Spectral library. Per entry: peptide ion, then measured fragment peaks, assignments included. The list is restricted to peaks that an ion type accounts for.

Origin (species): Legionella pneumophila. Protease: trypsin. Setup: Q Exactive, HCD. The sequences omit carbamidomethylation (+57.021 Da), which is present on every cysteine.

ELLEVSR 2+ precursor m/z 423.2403
- 102.055:20 = a1
- 112.087:2 = R-NH3 immonium
- 158.093:4 = y1-NH3
- 175.119:31 = y1
- 199.181:8 = int. LL-CO
- 215.139:76 = a2
- 225.124:11 = b2-H2O
- 227.176:4 = int. LL
- 243.134:47 = b2
- 245.125:10 = y2-NH3
- 262.151:33 = y2
- 302.177:4 = y5++
- 338.207:13 = b3-H2O
- 342.203:1 = int. LEV
- 343.209:3 = y3-H2O
- 344.193:2 = y3-NH3
- 361.219:78 = y3
- 467.251:1 = b4-H2O
- 472.252:20 = y4-H2O
- 473.236:2 = y4-NH3
- 490.262:100 = y4
- 585.336:1 = y5-H2O
- 603.347:81 = y5
- 716.431:3 = y6
Estimated confidence: firm, 99%